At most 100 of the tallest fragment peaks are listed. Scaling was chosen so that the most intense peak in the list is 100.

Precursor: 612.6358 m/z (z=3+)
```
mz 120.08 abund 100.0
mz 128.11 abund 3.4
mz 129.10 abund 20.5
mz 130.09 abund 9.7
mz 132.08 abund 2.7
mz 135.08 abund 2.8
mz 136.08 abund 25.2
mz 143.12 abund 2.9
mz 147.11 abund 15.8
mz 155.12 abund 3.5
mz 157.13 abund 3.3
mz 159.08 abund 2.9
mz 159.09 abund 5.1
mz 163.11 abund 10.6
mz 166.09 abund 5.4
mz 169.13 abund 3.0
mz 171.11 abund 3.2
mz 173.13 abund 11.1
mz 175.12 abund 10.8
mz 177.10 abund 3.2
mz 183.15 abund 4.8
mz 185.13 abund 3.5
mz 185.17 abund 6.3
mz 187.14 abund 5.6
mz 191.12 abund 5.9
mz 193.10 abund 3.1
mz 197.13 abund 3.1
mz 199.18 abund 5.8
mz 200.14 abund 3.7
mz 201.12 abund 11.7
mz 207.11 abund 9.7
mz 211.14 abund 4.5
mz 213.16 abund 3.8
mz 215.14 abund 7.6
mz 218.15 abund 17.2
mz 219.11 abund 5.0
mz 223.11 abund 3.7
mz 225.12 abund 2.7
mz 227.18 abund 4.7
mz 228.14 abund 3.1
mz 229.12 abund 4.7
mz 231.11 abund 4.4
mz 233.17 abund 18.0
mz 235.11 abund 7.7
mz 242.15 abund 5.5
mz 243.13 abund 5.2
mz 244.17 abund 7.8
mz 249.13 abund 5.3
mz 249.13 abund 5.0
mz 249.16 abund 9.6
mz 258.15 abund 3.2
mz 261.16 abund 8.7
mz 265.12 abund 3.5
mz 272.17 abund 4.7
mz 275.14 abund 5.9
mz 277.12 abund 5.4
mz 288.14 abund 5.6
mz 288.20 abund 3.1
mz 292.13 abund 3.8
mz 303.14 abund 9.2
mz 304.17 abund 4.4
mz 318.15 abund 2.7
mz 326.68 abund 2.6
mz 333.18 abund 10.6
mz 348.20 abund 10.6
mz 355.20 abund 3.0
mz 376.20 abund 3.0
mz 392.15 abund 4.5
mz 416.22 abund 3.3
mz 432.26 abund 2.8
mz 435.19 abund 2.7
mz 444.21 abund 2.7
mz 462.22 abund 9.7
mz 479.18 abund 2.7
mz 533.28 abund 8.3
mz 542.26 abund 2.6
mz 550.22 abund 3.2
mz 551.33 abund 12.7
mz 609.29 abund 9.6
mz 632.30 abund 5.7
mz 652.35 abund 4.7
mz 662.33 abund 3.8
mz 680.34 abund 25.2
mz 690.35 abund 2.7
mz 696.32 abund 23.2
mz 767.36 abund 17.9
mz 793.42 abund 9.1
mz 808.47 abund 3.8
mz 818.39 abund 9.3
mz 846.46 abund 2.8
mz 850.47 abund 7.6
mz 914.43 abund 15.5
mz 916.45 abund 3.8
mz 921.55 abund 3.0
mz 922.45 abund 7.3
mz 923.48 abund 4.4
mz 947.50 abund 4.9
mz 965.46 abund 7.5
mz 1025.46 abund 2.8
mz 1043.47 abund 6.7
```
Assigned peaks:
147.11  y(1) +K
218.15  y(2) +A
333.18  y(3) +D
462.22  y(4) +E
609.29  y(5) +F
696.32  y(6) +S
767.36  y(7) +A
914.43  y(8) +F
1043.47  y(9) +E
242.15  b(2) +(+26.02)-SK
533.28  b(5) +GYA
680.34  b(6) +F
793.42  b(7) +I
129.10  y(1)-H2O
130.09  y(1)-NH3
200.14  y(2)-H2O
201.12  y(2)-NH3
444.21  y(4)-H2O
1025.46  y(9)-H2O
225.12  b(2)-NH3
223.11  b(4)-NH3 2+
662.33  b(6)-H2O
652.35  a(6)
159.08  int(AS)
191.12  int(AF-CO)
207.11  int(YA-CO)
215.14  int(IE-CO)
219.11  int(AF)
233.17  int(FI-CO)
235.11  int(YA)
243.13  int(IE)
249.13  int(EF-CO)
261.16  int(FI)
277.12  int(EF)
292.13  int(GYA)
392.15  int(FED)
435.19  int(EFAS)
479.18  int(SFED)
120.08  imm. F
136.08  imm. Y
Best candidate: (+26.02)-SKGYAFIEFASFEDAK
Match probability: 0.80

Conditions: The sample under study is from Homo sapiens. The sample: strain: HEK293T; material: nuclear extract; genotype: overexpression of HA-tagged ALKBH5; treatment: anti-HA affinity purification (bait HA-ALKBH5); medium: DMEM with 10% fetal bovine serum; extract: anti-HA immunoprecipitate, in-gel. The peptides come from proteins digested with trypsin. Instrument: Q Exactive; fragmentation: HCD.